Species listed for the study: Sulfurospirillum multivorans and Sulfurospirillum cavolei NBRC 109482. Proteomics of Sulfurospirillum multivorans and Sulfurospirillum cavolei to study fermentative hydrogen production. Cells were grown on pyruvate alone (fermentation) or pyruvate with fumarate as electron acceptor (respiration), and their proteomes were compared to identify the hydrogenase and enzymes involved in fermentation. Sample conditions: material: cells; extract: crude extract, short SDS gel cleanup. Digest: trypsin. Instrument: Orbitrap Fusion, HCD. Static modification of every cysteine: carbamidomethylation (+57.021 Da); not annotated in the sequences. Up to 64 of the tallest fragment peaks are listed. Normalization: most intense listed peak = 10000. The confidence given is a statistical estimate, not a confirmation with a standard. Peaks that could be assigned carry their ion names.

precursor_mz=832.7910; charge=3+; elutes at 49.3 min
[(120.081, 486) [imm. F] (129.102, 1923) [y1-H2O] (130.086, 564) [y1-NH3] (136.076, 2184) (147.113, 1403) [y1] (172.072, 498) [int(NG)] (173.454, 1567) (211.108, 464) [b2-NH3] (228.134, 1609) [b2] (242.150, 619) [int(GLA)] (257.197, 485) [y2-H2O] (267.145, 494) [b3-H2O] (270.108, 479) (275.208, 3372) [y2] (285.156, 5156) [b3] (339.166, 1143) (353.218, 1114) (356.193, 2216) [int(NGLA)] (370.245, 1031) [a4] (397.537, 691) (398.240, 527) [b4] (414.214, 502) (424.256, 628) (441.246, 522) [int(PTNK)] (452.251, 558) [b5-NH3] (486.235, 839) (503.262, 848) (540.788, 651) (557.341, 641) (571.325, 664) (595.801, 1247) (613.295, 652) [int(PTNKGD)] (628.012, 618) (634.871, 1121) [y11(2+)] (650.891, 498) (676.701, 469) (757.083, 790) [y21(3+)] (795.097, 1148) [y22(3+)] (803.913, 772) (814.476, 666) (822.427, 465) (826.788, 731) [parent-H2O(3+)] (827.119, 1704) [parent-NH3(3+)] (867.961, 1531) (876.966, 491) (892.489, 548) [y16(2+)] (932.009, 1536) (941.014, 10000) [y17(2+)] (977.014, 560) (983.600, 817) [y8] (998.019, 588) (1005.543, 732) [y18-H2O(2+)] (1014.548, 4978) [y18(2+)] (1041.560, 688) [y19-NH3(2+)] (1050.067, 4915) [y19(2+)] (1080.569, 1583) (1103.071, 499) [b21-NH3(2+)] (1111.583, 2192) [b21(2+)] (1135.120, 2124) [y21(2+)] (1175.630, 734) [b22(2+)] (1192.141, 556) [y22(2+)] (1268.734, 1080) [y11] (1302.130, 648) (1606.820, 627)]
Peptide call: INGLAFPTNKGDGLDRPILNDKK [0.99]
Calculated mass: 2495.3496 Da
Precursor mass error: +0.6 ppm
Explained intensity: 70%
Protein match: Aldehyde oxidoreductase (SMUL_2101, A0AA86AMD8)
Position in protein: 251-273
Order taken from the database: T8-D12, G13-D15, R16-D21